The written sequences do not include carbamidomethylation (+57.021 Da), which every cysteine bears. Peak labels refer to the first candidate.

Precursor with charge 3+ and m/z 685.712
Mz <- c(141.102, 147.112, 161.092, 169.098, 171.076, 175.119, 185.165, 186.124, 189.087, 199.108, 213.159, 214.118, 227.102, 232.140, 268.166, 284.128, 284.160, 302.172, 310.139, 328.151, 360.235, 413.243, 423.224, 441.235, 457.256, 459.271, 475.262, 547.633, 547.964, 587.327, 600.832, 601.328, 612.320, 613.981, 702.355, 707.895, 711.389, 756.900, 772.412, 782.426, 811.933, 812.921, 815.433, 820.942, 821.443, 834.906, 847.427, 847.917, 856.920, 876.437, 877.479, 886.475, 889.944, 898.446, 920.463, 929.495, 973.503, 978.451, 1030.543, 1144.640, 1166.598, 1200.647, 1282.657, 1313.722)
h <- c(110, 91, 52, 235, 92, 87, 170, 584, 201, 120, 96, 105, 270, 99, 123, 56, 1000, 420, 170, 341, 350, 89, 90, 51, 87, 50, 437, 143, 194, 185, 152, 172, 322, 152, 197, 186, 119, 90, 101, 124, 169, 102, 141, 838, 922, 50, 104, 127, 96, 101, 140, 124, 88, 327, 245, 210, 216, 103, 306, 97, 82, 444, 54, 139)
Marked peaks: 147.112 (y1 +K); 360.235 (y3 +GR); 475.262 (y4 +N(deam)); 612.320 (y5 +H); 711.389 (y6 +V); 782.426 (y7 +A); 929.495 (y8 +F); 1030.543 (y9 +T); 1200.647 (y11 +GL); 600.832 (y11(2+)); 1313.722 (y12 +I); 707.895 (y13(2+) +T); 772.412 (y14(2+) +E); 820.942 (y15(2+) +P); 877.479 (y16(2+) +L); 189.087 (b2 +ST); 302.172 (b3 +I); 811.933 (y15-H2O(2+)); 171.076 (b2-H2O); 284.160 (b3-H2O); 161.092 (a2); 199.108 (int(PE-CO)); 227.102 (int(PE)); 310.139 (int(PET-H2O)); 328.151 (int(PET)); 441.235 (int(LPET)); 601.328 (y11(2+) isotope); 821.443 (y15(2+) isotope)
Assignment: STILPETIGLTFAVHN(deam)GRK
Certainty: near certain
Calculated monoisotopic mass: 2054.1160 Da
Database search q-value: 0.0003
Species: Bdellovibrio bacteriovorus
Order taken from the database: S1-T2, G9-L10, G17-R18

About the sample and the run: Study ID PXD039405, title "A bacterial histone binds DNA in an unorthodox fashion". Sample details: organism: Bdellovibrio bacteriovorus; material: cells; extract: whole cell extract; method: Q Exactive, HCD, 120 min gradient. Peptides were generated by digestion with trypsin. Fragmentation used: HCD.